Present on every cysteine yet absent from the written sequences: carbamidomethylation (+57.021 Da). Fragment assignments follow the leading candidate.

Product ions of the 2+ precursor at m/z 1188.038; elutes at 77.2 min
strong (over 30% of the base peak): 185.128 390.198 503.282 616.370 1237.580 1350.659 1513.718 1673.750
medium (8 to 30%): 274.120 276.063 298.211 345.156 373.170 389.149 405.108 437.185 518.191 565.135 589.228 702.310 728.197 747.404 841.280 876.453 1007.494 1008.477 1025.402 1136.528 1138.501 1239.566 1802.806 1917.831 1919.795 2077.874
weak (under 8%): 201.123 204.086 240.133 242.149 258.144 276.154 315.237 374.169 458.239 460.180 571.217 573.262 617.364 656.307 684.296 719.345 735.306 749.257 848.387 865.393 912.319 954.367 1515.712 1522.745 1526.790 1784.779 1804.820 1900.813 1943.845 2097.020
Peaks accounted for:
y10: 1237.580
y3: 390.198
y11: 1350.659
y4: 503.282
y12: 1513.718
b2: 185.128
y5: 616.370
y13: 1673.750
CDE internal: 405.108
y9: 1136.528
y6: 747.404
y7: 876.453
y8: 1007.494
y15: 1917.831
ICD internal: 389.149
y16: 2077.874
y14: 1802.806
IC internal: 274.120
b3: 298.211
CDEC internal: 565.135
b8: 1025.402
y3-NH3: 373.170
CD internal: 276.063
b6: 702.310
ICDE internal: 518.191
CYI internal: 437.185
AIC internal: 345.156
b9: 1138.501
y2: 276.154
b6-H2O: 684.296
b4: 458.239
b5: 573.262
y15-NH3: 1900.813
y14-H2O: 1784.779
y2-H2O: 258.144
Best match: LAICDECYITEMEMLLNEK - 0.99
PTMs: only the fixed ones | Molecular formula: C100H163N23O35S4 | Calculated monoisotopic mass: 2374.0565 Da | Intensity explained: 81% | Bond coverage: 16 of 18 | Measured neutral mass: 2374.061 Da | Order not shown by the fragments: L1-A2, E18-K19

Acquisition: The origin of the sample is Homo sapiens. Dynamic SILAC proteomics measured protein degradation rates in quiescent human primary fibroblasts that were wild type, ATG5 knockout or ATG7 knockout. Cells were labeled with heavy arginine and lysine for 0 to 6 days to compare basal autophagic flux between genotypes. Sample details: strain: HCA2-hTert; material: primary fibroblasts; genotype: ATG5 knockout; treatment: heavy SILAC labeling (13C6 Arg, 13C6 Lys); time: 4 days of labeling; medium: SILAC MEM with 15% dialyzed FBS; setting: confluent quiescent culture; fraction: 4. Fragmentation technique: HCD.